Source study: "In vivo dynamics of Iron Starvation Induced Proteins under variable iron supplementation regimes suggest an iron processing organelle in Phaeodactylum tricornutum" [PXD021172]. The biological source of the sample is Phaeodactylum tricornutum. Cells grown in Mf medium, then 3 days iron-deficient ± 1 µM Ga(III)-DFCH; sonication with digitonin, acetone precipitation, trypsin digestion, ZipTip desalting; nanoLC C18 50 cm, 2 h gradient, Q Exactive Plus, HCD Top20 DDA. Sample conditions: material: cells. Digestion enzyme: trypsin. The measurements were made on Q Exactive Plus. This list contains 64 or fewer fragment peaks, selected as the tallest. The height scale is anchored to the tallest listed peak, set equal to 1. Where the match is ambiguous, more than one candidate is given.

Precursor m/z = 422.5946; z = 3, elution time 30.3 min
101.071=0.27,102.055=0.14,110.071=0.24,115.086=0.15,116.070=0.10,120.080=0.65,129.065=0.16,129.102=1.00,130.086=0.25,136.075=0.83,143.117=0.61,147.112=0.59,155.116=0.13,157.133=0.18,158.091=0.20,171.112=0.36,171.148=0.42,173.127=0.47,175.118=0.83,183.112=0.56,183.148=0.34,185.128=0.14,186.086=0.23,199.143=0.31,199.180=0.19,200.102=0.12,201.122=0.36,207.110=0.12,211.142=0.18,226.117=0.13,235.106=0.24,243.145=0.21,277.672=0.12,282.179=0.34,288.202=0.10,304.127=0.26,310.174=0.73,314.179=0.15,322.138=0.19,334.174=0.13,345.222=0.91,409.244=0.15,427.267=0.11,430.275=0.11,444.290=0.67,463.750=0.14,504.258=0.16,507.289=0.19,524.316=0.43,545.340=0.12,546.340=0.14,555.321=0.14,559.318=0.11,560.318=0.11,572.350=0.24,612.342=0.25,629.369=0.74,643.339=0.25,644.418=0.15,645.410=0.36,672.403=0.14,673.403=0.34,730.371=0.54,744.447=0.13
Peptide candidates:
  NKPIALGQVGIR [high]
Chemical formula: C56H100N18O15
Monoisotopic mass: 1264.7616 Da
Precursor mass error: +0.3 ppm
Matched intensity: 30%
Organism: Phaeodactylum tricornutum
Fragment ions:
y1: 175.118
y2: 288.202
y3: 345.222
y4: 444.290
y5: 572.350
y6: 629.369
b2: 243.145
b5: 524.316
y1-NH3: 158.091
y4-NH3: 427.267
y5-NH3: 555.321
y6-NH3: 612.342
b2-NH3: 226.117
b5-NH3: 507.289
PIA internal: 282.179
immonium Q: 101.071